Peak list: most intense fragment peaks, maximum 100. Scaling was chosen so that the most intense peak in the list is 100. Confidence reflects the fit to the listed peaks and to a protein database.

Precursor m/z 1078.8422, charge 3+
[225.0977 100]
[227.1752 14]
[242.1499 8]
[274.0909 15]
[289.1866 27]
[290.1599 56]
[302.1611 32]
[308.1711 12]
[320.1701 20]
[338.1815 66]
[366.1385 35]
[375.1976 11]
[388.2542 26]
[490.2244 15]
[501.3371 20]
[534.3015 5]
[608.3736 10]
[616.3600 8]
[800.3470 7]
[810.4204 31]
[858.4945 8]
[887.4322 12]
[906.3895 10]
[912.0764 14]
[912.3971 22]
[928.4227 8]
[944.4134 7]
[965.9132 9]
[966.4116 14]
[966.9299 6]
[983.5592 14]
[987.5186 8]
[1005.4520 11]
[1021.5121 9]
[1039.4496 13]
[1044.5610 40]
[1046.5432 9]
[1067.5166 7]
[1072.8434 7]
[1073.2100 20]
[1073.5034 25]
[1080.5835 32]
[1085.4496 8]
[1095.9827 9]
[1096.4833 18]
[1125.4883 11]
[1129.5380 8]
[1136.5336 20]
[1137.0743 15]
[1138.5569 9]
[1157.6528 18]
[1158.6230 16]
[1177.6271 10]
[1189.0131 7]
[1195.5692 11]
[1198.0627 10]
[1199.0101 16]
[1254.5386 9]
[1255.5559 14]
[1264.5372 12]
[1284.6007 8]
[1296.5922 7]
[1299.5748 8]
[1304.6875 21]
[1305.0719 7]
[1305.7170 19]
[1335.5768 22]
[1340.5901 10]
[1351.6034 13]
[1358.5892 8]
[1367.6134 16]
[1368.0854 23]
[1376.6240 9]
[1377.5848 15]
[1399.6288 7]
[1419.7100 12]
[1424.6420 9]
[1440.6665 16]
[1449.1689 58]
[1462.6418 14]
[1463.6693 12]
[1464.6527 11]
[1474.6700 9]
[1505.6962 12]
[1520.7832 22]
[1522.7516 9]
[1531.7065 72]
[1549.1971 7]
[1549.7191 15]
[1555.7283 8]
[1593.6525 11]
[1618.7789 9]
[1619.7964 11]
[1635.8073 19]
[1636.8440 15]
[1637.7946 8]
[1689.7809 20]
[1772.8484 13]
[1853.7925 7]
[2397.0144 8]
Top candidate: HSIPVFC(cam)HSSFYHDTDFLGEELDIVAAK
Estimated probability: 99%
PTMs: carbamidomethylation on C7; Formula: C147H212N36O45S; Precursor mass error: -2.5 ppm; Backbone bonds with an ion: 17 of 27; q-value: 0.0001; Species: Homo sapiens; Measured neutral mass: 3233.505 Da; Order not fixed by the main ion series: H1-S2, P4-V5, F6-F11, E21-L22, A26-K28
Fragment ions:
225.0977: b2
338.1815: b3
1449.1689: y25^2+
1044.5610: y10
289.1866: y3
388.2542: y4
1520.7832: y14
1304.6875: y12
320.1701: b3-H2O
501.3371: y5
1635.8073: y15
1157.6528: y11
1096.4833: b18^2+ 13C
1440.6665: y25-NH3^2+
1367.6134: b23^2+
1462.6418: b12
966.4116: b16^2+ 13C
1772.8484: y16
1039.4496: b17^2+
1505.6962: y26^2+
1419.7100: y13
1464.6527: b25-H2O^2+
1618.7789: y15-NH3
1095.9827: b18^2+
965.9132: b16^2+
616.3600: y6
858.4945: y8
987.5186: y9
1358.5892: b23-H2O^2+
242.1499: VAA internal
1299.5748: b11
1072.8434: parent-H2O^3+
1189.0131: b20^2+
800.3470: b13^2+
534.3015: b5

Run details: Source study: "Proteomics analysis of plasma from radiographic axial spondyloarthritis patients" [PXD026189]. The sample comes from Homo sapiens. Recorded for this sample: material: depleted plasma; treatment: adalimumab; clinical group: axial spondyloarthritis, non-responder. The peptides come from proteins digested with trypsin. The mass spectrometer was Q Exactive HF.